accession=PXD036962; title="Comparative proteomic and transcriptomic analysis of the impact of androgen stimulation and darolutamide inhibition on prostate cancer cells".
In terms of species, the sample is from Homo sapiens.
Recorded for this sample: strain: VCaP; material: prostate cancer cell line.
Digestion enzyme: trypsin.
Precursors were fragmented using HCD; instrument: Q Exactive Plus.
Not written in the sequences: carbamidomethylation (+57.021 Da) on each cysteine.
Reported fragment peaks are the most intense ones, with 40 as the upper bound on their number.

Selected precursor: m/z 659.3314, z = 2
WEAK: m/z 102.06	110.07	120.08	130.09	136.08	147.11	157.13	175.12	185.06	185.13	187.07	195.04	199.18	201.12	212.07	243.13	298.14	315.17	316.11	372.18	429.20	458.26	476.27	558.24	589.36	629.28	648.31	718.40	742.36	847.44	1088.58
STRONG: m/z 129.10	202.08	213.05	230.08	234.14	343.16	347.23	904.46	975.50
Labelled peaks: y1 +K = 147.11, y2 +S = 234.14, y3 +L = 347.23, y4 +E = 476.27, y5 +L = 589.36, y6 +E = 718.40, y7 +E = 847.44, y8 +G = 904.46, y9 +A = 975.50, y10 +I = 1088.58, b2 +DN = 230.08, b3 +I = 343.16, y1-H2O = 129.10, y1-NH3 = 130.09, y4-H2O = 458.26, b2-H2O = 212.07, b2-NH3 = 213.05, a2 = 202.08, a3 = 315.17, IA-CO internal = 157.13, IA internal = 185.13, GE internal = 187.07, LS internal = 201.12, EL internal = 243.13, GEE internal = 316.11, EEL internal = 372.18, GEEL internal = 429.20, imm(E) = 102.06
Candidate: DNIAGEELELSK
Confidence: 99%
Modifications: none; Molecular formula: C55H92N14O23; Precursor error: +1.7 ppm; Cleavages seen: 10 of 11; From protein: Protein cordon-bleu (COBL, O75128); Position in protein: 200-211; Organism: Homo sapiens; Measured neutral mass: 1316.648 Da; Stretches of unproven order: D1-N2